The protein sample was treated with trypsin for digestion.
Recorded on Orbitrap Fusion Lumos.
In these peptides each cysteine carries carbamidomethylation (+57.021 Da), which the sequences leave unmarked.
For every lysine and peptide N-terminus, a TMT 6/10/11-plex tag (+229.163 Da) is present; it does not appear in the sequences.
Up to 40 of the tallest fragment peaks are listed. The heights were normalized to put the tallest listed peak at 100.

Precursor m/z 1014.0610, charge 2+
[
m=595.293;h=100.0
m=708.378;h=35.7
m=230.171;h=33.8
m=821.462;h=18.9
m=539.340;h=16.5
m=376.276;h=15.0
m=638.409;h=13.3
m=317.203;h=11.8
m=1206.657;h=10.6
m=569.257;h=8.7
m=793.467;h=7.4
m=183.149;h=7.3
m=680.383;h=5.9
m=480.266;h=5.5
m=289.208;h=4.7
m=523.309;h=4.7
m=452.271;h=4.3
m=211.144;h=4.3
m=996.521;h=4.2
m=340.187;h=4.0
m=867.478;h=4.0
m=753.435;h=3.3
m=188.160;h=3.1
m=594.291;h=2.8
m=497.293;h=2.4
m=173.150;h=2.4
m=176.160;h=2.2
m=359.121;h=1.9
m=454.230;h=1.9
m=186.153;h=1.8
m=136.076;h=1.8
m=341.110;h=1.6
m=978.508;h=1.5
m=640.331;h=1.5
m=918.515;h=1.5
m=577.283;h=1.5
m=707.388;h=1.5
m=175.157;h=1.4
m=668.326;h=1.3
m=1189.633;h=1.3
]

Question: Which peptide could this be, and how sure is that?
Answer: SYDLLPIENDVYK
Estimated confidence: near certain, 99%
Alternative assignments: none

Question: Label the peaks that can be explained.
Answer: immonium Y (136.076) | int(LP-CO) (183.149) | int(LP) (211.144) | intact tag (230.171) | a1 (289.208) | b1 (317.203) | int(PIE) (340.187) | int(END-H2O) (341.110) | int(END) (359.121) | y1 (376.276) | a2 (452.271) | int(PIEN) (454.230) | b2 (480.266) | y2 (539.340) | int(PIEND) (569.257) | b3-H2O (577.283) | b3 (595.293) | y3 (638.409) | int(PIENDV) (668.326) | a4 (680.383) | b4 (708.378) | y4 (753.435) | a5 (793.467) | b5 (821.462) | y5 (867.478) | b6 (918.515) | y6-H2O (978.508) | y6 (996.521) | y8-NH3 (1189.633) | y8 (1206.657)